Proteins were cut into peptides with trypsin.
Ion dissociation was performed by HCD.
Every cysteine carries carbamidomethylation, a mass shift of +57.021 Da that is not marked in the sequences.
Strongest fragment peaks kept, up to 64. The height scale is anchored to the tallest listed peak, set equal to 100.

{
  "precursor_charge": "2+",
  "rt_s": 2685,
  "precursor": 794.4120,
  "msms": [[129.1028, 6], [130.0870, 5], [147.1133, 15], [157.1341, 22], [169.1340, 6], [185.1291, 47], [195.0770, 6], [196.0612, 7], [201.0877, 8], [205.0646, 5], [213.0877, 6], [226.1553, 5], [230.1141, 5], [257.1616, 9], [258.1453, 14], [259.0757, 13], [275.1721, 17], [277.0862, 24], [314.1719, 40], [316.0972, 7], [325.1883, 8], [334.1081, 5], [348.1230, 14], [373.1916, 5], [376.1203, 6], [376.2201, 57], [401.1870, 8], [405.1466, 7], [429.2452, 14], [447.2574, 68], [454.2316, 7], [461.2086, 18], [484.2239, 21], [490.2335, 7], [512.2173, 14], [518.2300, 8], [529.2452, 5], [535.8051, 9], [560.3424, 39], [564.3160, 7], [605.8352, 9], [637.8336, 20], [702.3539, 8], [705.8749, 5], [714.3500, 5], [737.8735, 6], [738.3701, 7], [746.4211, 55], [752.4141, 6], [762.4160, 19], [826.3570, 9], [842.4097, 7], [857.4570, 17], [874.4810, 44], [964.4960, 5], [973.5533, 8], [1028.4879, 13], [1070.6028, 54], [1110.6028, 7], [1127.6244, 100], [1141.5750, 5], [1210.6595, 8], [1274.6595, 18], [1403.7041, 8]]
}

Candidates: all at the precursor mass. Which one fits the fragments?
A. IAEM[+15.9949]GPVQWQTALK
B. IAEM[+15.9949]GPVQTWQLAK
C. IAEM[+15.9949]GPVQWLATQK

Option: C; peptide: IAEM[+15.9949]GPVQWLATQK. Matched fragment ions of the b and y series: 21 for A, 19 for B and 25 for C.

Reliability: 0.99
Ions assigned: y(1)-H2O 129.1028; y(1)-NH3 130.0870; y(1) 147.1133; a(2) 157.1341; b(2) 185.1291; int(AE) 201.0877; int(M[+15.9949]G) 205.0646; int(TQ) 230.1141; y(2)-H2O 257.1616; y(2)-NH3 258.1453; int(EM[+15.9949]-H2O) 259.0757; y(2) 275.1721; int(EM[+15.9949]) 277.0862; b(3) 314.1719; int(EM[+15.9949]G-H2O) 316.0972; int(PVQ) 325.1883; int(EM[+15.9949]G) 334.1081; int(AEM[+15.9949]) 348.1230; y(3) 376.2201; int(M[+15.9949]GPV) 401.1870; int(AEM[+15.9949]G) 405.1466; y(4)-H2O 429.2452; y(4) 447.2574; b(5)-CH4SO 454.2316; b(4) 461.2086; a(5) 490.2335; b(5) 518.2300; y(9)^2 535.8051; y(5) 560.3424; y(10)^2 564.3160; y(11)-CH4SO^2 605.8352; y(11)^2 637.8336; y(12)^2 702.3539; y(13)-CH4SO^2 705.8749; b(7) 714.3500; y(13)^2 737.8735; y(13)^2 13C 738.3701; y(6) 746.4211; parent-CH4SO^2 762.4160; b(8) 842.4097; y(7)-NH3 857.4570; y(7) 874.4810; b(9)-CH4SO 964.4960; y(8) 973.5533; b(9) 1028.4879; y(9) 1070.6028; y(10)-NH3 1110.6028; y(10) 1127.6244; b(10) 1141.5750; y(11)-CH4SO 1210.6595; y(11) 1274.6595; y(12) 1403.7041